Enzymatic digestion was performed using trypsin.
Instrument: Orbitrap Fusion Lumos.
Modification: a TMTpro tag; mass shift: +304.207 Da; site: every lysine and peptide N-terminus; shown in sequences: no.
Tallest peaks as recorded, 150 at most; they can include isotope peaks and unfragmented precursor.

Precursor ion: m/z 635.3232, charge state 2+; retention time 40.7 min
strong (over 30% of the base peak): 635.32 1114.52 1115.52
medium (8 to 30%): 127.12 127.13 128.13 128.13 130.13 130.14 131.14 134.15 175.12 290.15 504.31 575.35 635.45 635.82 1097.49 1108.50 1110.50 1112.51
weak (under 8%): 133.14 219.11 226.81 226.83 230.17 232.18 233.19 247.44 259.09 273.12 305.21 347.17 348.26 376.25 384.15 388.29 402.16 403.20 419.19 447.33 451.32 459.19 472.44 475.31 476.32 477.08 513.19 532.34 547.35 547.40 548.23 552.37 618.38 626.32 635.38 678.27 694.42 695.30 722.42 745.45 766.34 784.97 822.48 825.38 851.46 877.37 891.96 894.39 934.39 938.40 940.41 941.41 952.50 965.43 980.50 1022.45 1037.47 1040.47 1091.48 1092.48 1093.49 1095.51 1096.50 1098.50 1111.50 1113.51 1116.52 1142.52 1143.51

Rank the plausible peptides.
AQAFEQ(+0.98)DR, 0.99

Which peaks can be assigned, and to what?
175.12 is y1 +R, 290.15 is y2 +D, 419.19 is y3 +Q(+0.98), 548.23 is y4 +E, 695.30 is y5 +F, 766.34 is y6 +A, 894.39 is y7 +Q, 376.25 is b1 +A, 504.31 is b2 +Q, 575.35 is b3 +A, 722.42 is b4 +F, 851.46 is b5 +E, 980.50 is b6 +Q(+0.98), 273.12 is y2-NH3, 402.16 is y3-NH3, 678.27 is y5-NH3, 877.37 is y7-NH3, 348.26 is a1, 547.35 is a3, 694.42 is a4, 952.50 is a6, 626.32 is prec-H2O++, 635.32 is prec++, 347.17 is internal QAF, 305.21 is cleaved tag, 127.12 is tag reporter, 127.13 is tag reporter, 128.13 is tag reporter, 128.13 is tag reporter, 130.13 is tag reporter, 130.14 is tag reporter, 131.14 is tag reporter, 133.14 is tag reporter, 134.15 is tag reporter, 635.82 is prec++ iso1

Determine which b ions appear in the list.
b1, b2, b3, b4, b5 and b6.